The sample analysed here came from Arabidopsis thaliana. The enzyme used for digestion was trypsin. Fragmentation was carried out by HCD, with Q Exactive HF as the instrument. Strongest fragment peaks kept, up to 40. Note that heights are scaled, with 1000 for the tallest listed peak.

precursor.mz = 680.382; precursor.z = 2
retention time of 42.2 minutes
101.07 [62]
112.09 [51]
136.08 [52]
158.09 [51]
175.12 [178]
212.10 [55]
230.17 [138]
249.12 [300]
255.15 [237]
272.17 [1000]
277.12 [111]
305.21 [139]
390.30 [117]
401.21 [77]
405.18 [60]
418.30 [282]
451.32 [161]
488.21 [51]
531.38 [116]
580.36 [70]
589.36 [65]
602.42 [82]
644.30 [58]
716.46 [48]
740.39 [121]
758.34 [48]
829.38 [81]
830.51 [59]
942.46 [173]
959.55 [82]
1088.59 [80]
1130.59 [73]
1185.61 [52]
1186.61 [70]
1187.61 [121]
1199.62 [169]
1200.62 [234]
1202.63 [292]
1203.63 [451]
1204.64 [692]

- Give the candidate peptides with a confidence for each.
  [TMTpro]-ILANGGEEPR
Chance of being right: 0.99
Alternatives: none close

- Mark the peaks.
  immonium R-NH3: 112.09
y1-NH3: 158.09
y1: 175.12
y2-NH3: 255.15
y2: 272.17
whole tag: 305.21
a1: 390.30
y3: 401.21
b1: 418.30
b2: 531.38
b3: 602.42
y6: 644.30
b4: 716.46
y7: 758.34
y8: 829.38
b6: 830.51
y9: 942.46
b7: 959.55
b8: 1088.59